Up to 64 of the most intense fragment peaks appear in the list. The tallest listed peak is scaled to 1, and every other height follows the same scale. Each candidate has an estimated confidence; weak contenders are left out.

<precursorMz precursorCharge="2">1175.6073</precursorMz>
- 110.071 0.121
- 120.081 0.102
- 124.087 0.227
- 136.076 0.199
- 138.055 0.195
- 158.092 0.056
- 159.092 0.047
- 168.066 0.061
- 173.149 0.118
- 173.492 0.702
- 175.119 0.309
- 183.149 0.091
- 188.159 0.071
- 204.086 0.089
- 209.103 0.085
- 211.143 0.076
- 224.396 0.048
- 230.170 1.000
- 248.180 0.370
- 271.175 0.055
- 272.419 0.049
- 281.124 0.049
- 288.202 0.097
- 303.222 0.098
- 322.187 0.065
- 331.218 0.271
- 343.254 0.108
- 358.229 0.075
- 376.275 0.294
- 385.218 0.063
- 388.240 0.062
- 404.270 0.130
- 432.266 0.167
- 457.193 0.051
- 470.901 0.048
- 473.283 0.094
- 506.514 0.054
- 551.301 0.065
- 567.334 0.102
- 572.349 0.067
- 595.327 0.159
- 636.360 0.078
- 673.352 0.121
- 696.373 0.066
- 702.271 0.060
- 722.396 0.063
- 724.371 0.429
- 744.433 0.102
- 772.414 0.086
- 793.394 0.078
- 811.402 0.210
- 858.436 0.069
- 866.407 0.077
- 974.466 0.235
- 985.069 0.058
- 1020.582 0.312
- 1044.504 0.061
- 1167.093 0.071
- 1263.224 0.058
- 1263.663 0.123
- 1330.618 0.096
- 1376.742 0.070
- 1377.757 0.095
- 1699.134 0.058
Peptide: [TMT6plex]-TTYESYLGADYITAVANLR
Match confidence: high, 99%
Precursor mass error: -2.3 ppm
Bond coverage: 13 of 18
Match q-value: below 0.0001
Ions assigned: imm(Y) = 136.08; y(1)-NH3 = 158.09; y(1) = 175.12; whole tag = 230.17; y(2)-NH3 = 271.18; y(2) = 288.20; a(1) = 303.22; b(1) = 331.22; y(3)-NH3 = 385.22; a(2) = 404.27; b(2) = 432.27; y(4) = 473.28; a(3) = 567.33; y(5) = 572.35; b(3) = 595.33; a(4) = 696.37; b(4) = 724.37; y(7) = 744.43; b(5)-H2O = 793.39; b(5) = 811.40; b(6) = 974.47; y(9) = 1020.58; precursor-NH3++ = 1167.09; y(12) = 1263.66; b(10) = 1330.62; y(13) = 1376.74

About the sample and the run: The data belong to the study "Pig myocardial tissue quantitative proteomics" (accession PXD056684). Species: Sus scrofa domesticus. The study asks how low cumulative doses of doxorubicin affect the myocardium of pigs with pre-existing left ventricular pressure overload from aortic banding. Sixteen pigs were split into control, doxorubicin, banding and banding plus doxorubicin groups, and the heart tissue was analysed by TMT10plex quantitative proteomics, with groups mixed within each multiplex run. Sample details: strain: Large White; material: myocardial tissue. Proteolysis: trypsin. The measurements used Orbitrap Fusion as the mass spectrometer and HCD for fragmentation.